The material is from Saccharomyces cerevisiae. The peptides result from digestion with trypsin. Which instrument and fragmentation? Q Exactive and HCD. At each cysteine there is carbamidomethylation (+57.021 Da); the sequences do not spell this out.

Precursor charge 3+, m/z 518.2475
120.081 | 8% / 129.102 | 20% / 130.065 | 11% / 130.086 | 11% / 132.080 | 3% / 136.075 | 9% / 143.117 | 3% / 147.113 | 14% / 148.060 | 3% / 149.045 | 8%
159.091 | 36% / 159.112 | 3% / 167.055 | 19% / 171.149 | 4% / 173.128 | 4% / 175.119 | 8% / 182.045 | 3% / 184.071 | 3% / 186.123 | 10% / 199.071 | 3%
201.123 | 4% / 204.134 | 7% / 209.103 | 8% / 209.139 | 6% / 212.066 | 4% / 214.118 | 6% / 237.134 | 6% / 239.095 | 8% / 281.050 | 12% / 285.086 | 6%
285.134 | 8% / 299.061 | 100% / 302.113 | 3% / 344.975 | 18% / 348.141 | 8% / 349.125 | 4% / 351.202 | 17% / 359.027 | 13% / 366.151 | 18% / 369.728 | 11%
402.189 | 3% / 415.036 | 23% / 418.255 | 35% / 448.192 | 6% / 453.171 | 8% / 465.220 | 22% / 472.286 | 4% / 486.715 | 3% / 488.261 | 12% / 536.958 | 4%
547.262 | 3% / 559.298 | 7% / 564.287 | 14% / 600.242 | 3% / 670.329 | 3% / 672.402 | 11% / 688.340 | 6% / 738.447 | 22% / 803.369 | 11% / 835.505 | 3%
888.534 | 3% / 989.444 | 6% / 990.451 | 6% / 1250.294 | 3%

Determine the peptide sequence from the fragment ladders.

The neutral mass is 1551.721 Da for the 3+ precursor at m/z 518.2475.

y series, C-terminal end first, starting from the mass of water plus a proton (19.018):
y1 147.113: +128.095 = K
y2 204.134: +57.021 = G
y3 351.202: +147.068 = F
y4 488.261: +137.059 = H
y5 559.298: +71.037 = A
y6 688.340: +129.042 = E
y7 803.369: +115.029 = D
y8 989.444: +186.075 = W
How far from the last y ion to MH+? 563.28 = a gap that this step does not resolve

Stepping through the b ions from the N-terminus, beginning from a proton (1.007):
b 366.151: +365.144 = a gap that this step does not resolve
b 465.220: +99.069 = V
b 564.287: +99.067 = V

Together the steps give <365.144>VVWDEAHFGK, with each open stretch written as its mass.

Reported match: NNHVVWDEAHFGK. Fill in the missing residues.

- NNH: calculated 365.145, observed 365.144
Whole peptide: calculated 1551.722 Da, measured 1551.721.

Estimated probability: 99%
Fragment annotation:
| m/z | ion |
|---|---|
| 147.113 | y1 |
| 204.134 | y2 |
| 351.202 | y3 |
| 488.261 | y4 |
| 559.298 | y5 |
| 688.340 | y6 |
| 803.369 | y7 |
| 402.189 | y7++ |
| 989.444 | y8 |
| 366.151 | b3 |
| 465.220 | b4 |
| 564.287 | b5 |
| 129.102 | y1-H2O |
| 130.086 | y1-NH3 |
| 186.123 | y2-H2O |
| 670.329 | y6-H2O |
| 486.715 | y8-NH3++ |
| 212.066 | b2-NH3 |
| 348.141 | b3-H2O |
| 349.125 | b3-NH3 |
| 448.192 | b4-NH3 |
| 547.262 | b5-NH3 |
| 453.171 | internal DEAH |
| 120.081 | imm. F |
| 159.091 | imm. W |
| 990.451 | y8 13C |